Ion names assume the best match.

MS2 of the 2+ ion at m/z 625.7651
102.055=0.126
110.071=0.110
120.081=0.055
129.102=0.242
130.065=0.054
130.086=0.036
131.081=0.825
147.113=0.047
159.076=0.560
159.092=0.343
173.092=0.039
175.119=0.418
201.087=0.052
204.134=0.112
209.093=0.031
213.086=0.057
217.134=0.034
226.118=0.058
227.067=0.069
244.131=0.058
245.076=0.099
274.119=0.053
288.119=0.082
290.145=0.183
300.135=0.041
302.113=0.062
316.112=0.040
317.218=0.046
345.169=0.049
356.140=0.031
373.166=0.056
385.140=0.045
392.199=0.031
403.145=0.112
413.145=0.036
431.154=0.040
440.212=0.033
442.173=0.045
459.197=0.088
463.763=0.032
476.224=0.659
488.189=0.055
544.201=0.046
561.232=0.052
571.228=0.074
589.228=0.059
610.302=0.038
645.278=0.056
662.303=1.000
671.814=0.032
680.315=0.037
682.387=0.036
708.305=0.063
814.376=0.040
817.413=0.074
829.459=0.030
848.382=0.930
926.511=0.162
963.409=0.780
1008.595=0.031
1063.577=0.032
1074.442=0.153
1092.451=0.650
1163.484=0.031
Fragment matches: 102.06 [immonium E] | 131.08 [a2] | 159.08 [b2] | 159.09 [immonium W] | 173.09 [internal-AE-CO] | 175.12 [y1] | 201.09 [internal-AE] | 227.07 [internal-ED-H2O] | 245.08 [internal-ED] | 274.12 [internal-DW-CO] | 288.12 [b3] | 290.15 [y2] | 302.11 [internal-DW] | 316.11 [internal-AED] | 345.17 [internal-WW-CO] | 373.17 [internal-WW] | 403.15 [b4] | 413.15 [internal-EDW-H2O] | 431.15 [internal-EDW] | 459.20 [y3-NH3] | 476.22 [y3] | 488.19 [internal-DWW] | 561.23 [a5] | 589.23 [b5] | 645.28 [y4-NH3] | 662.30 [y4] | 848.38 [y5] | 963.41 [y6] | 1074.44 [y7-H2O] | 1092.45 [y7] | 1163.48 [y8]
Leading candidate: SAEDWWWDR (confidence 99%)
Formula: C58H71N15O17 | Calculated mass: 1249.5152 Da | Precursor error: +0.3 ppm | Share of listed intensity explained: 80% | Bond coverage: 8 of 8 | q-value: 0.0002 | Residues whose order the peaks leave open: none

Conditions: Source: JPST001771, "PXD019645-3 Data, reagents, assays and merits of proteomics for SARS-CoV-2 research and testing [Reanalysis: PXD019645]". Experimental condition: material: cells. The digestion used trypsin. What were the spectra measured on? Orbitrap Fusion Lumos.